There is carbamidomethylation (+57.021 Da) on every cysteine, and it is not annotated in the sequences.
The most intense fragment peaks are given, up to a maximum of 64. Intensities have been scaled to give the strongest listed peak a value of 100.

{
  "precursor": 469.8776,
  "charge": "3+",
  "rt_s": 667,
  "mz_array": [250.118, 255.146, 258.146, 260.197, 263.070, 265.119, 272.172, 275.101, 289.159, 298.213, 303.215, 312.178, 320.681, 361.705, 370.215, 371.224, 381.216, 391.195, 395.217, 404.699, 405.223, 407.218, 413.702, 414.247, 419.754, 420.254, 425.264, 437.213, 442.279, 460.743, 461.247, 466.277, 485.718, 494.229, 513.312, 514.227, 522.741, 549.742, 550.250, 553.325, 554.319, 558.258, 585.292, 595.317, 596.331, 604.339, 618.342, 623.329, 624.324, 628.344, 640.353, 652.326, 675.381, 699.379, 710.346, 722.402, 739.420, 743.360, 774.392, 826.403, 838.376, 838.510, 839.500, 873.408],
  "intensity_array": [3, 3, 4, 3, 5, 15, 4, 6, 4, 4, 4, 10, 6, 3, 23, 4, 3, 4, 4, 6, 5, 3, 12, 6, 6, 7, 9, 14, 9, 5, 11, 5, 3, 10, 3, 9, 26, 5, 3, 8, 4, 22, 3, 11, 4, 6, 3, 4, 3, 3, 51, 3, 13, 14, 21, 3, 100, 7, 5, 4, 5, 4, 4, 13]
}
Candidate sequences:
1) EYAGNYDEYKR 0.99
PTMs: none; Mass error: +0.5 ppm; Explained intensity: 29%; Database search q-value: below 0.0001
Ion assignments: 303.215 is y2; 466.277 is y3; 595.317 is y4; 710.346 is y5; 873.408 is y6; 437.213 is y6++; 494.229 is y7++; 522.741 is y8++; 558.258 is y9++; 289.159 is y4-H2O++; 485.718 is y7-NH3++; 514.227 is y8-NH3++; 549.742 is y9-NH3++; 275.101 is b2-H2O; 265.119 is a2
Further peaks fit a co-eluting peptide: VVVSQLHR/2 at m/z 469.28, with 298.213 is b3; 312.178 is y2; 425.264 is y3; 640.353 is y5; 739.420 is y6

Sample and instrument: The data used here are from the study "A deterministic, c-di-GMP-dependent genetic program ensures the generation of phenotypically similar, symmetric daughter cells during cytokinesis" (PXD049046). The sample is from Myxococcus xanthus. The digest was prepared with trypsin. MS/MS on Orbitrap Exploris 480, fragmentation by HCD.